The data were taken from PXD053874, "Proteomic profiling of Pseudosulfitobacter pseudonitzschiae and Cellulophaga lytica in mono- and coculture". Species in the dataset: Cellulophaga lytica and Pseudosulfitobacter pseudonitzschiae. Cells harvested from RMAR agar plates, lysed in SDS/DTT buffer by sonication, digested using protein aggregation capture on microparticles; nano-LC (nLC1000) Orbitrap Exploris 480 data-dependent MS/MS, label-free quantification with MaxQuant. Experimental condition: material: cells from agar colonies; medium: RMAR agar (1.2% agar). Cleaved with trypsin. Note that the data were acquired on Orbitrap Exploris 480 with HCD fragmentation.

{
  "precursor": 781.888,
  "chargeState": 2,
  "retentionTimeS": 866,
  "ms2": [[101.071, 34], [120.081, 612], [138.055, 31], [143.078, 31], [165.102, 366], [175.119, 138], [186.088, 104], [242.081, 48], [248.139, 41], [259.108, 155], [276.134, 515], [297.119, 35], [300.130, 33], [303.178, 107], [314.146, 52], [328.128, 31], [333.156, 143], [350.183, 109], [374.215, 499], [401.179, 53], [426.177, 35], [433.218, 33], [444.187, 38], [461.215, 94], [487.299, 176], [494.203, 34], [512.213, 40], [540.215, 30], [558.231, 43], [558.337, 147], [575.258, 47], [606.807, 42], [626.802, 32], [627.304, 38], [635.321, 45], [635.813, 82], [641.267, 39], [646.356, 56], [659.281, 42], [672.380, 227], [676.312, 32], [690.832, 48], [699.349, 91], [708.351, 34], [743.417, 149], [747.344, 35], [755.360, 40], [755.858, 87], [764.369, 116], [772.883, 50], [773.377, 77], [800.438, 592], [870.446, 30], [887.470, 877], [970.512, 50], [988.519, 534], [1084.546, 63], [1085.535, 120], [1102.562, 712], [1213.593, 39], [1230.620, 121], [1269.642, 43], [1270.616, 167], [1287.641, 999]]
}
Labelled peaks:
175.119	y1
303.178	y2
374.215	y3
487.299	y4
558.337	y5
672.380	y6
743.417	y7
800.438	y8
887.470	y9
988.519	y10
1102.562	y11
1230.620	y12
1287.641	y13
708.351	y14^2
276.134	b2
333.156	b3
461.215	b4
575.258	b5
676.312	b6
870.446	y9-NH3
970.512	y10-H2O
1084.546	y11-H2O
1085.535	y11-NH3
1213.593	y12-NH3
606.807	y12-H2O^2
1269.642	y13-H2O
1270.616	y13-NH3
635.321	y13-H2O^2
635.813	y13-NH3^2
699.349	y14-H2O^2
259.108	b2-NH3
444.187	b4-NH3
558.231	b5-NH3
659.281	b6-NH3
248.139	a2
433.218	a4
772.883	parent-H2O^2
773.377	parent-NH3^2
186.088	int QG
300.130	int GQN
314.146	int QGQ
401.179	int GQNT
101.071	imm Q
120.081	imm F
Candidate: FQGQNTSGANAIAQR [very high]
Calculated mass: 1561.7597 Da
From protein: Aminotransferase (Celly_0638, F0RB71)
Residues: 263-277
Observed mass: 1561.761 Da
Residues the ladder does not order: none